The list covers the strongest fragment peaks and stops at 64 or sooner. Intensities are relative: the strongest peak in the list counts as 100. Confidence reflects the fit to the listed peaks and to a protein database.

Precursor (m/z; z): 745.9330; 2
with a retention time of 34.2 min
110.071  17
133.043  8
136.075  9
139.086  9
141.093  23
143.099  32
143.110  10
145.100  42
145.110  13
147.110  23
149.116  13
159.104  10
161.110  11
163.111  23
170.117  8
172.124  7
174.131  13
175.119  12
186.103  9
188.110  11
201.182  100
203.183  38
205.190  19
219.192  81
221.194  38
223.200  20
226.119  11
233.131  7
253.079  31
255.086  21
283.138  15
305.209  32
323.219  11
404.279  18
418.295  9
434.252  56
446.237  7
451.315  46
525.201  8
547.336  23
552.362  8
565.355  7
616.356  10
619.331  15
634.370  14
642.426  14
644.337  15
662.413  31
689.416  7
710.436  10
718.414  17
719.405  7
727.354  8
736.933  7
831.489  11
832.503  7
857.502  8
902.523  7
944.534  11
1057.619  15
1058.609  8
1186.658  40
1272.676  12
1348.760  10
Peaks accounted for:
434.252  b1
451.315  y1
547.336  b2
1057.619  y7
634.370  b3
944.534  y6
710.436  y4
616.356  b3-H2O
857.502  y5
552.362  y2
736.933  p-H2O^2
Likeliest peptide: [+304.2054]-ELSFGTTK[+304.2054]
Certainty: firm, 99%
Elemental formula: C53[13C]14H111N15[15N]2O20
Protein match: T-complex protein 1 subunit epsilon (C7M84_020923, A0A3R7P4W6)
Position in protein: 361-368
Protein's organism: Penaeus vannamei

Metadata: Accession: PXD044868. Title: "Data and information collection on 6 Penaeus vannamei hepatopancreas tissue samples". Sample organism: Penaeus vannamei. The digest was prepared with trypsin. The experiment used Q Exactive HF as its mass spectrometer.